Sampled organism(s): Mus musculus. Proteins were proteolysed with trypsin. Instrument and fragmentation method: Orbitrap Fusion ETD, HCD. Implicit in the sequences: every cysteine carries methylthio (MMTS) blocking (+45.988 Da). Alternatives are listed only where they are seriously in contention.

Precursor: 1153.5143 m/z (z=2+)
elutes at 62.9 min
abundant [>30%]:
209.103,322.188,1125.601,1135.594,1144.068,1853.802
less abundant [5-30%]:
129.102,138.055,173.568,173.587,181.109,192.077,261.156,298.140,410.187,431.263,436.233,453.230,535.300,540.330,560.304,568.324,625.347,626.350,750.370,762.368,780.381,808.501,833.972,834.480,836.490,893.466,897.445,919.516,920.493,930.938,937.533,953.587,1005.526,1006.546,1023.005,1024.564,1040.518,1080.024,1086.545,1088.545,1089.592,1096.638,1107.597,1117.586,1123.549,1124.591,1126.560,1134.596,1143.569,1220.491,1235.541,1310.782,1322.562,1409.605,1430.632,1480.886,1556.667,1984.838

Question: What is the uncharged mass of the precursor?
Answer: The expression (m/z − 1.00728) × 2 evaluates to 2305.014 Da.

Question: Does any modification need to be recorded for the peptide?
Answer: None.

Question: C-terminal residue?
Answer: K, that is, lysine.

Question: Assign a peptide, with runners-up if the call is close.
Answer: AHIMPAEFSSCPLNSDEAVNK (0.99)

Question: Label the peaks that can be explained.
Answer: y2 = 261.156 | y4 = 431.263 | y5 = 560.304 | y7 = 762.368 | y10 = 1086.545 | y11 = 1235.541 | y12 = 1322.562 | y13 = 1409.605 | y14 = 1556.667 | y17 = 1853.802 | y18 = 1984.838 | b2 = 209.103 | b3 = 322.188 | b4 = 453.230 | b7 = 750.370 | b11 = 1220.491 | b13 = 1430.632 | y1-H2O = 129.102 | a2 = 181.109 | PAE internal = 298.140

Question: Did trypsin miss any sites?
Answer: No missed sites.

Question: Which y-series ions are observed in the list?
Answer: y2, y4, y5, y7, y10, y11, y12, y13, y14, y17 and y18.